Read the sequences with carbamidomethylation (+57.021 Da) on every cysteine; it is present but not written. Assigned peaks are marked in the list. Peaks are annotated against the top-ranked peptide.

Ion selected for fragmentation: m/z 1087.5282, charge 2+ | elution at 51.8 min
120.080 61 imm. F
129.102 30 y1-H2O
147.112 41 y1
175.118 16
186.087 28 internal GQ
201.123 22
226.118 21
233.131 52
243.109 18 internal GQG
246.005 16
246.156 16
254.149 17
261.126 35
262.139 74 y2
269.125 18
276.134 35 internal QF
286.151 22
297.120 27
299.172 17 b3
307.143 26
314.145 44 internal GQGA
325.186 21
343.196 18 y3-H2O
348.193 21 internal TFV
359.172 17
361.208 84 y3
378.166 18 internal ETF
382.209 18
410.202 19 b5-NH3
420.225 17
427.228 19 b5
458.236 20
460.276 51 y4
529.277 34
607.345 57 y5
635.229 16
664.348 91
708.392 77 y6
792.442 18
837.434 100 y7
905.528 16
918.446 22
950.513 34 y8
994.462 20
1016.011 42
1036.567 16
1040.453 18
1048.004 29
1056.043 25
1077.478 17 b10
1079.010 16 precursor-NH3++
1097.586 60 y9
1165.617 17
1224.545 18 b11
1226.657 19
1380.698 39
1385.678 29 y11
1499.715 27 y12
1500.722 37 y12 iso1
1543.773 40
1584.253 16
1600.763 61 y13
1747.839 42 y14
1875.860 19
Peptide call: IGQGAFTNCQFIETFVVDK (prob. 0.99)
Calculated mass: 2173.0514 Da | Matched intensity: 57% | Residues whose order the peaks leave open: I1-Q3, G4-A5, C9-Q10

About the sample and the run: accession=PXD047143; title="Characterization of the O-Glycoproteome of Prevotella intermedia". Organism of origin: Prevotella intermedia ATCC 25611 = DSM 20706. Experimental condition: strain: ATCC 25611. Proteolytic enzyme: trypsin. Analysis was carried out on Orbitrap Fusion Lumos.